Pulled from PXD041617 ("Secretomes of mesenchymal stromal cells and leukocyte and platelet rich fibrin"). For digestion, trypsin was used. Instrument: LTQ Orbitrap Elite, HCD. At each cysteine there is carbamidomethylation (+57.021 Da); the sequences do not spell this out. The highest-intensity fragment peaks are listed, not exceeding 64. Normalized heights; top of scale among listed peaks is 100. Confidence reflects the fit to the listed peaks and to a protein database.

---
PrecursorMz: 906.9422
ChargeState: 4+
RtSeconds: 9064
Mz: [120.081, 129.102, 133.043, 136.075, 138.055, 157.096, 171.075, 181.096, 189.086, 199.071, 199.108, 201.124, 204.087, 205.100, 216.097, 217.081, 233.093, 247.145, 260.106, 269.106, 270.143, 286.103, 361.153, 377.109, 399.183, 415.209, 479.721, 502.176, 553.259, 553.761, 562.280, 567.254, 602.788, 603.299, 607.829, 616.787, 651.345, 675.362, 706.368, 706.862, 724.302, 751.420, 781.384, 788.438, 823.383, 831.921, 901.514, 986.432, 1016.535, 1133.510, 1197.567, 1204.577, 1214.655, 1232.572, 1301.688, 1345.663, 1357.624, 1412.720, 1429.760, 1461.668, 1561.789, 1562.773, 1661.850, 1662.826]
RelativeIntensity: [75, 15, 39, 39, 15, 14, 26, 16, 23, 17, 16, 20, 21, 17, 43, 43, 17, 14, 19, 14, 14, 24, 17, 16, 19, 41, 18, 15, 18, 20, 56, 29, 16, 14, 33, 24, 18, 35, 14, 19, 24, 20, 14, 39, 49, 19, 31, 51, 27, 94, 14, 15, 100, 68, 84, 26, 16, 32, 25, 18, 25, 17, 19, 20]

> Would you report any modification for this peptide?
None.

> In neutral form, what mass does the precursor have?
By the relation M = (m/z − 1.00728) × 4, M is 3623.740 Da.

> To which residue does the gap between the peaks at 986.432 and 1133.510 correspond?
Here the gap is 147.078, a match for phenylalanine (F) with its residue mass of 147.068.

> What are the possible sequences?
- TDCPIHVYFVLDTSESVTMQSPTDILLFHMK	99%

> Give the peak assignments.
mz,ion
120.08,imm. F
129.10,y1-H2O+
133.04,imm. C(cam)
136.08,imm. Y
181.10,PT-H2O internal
189.09,a2+
199.07,b2-H2O+
199.11,PT internal
201.12,VT internal
205.10,TM-CO internal
216.10,QS internal
217.08,b2+
233.09,TM internal
247.15,FV internal
260.11,MQ internal
269.11,HM internal
361.15,TMQ internal
377.11,b3+
415.21,y3+
562.28,y4+
567.25,b9++
607.83,y10++
616.79,b10++
651.35,y11++
675.36,y5+
706.37,y12-H2O++
706.86,y12-NH3++
724.30,b6+
781.38,b13++
788.44,y6+
823.38,b7+
986.43,b8+
1133.51,b9+
1204.58,a10+
1214.66,y10+
1232.57,b10+
1301.69,y11+
1345.66,b11+
1412.72,y12-NH3+
1429.76,y12+
1661.85,y14+

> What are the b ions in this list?
b2, b3, b6, b7, b8, b9, b10, b11 and b13.

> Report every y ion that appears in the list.
y3, y4, y5, y6, y10, y11, y12 and y14.

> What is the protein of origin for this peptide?
Collagen alpha-2(VI) chain (COL6A2, P12110), residues 41 to 71.

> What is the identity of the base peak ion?
That's y10+ at m/z 1214.655, in other words the last 10 residues (PTDILLFHMK), charge 1+.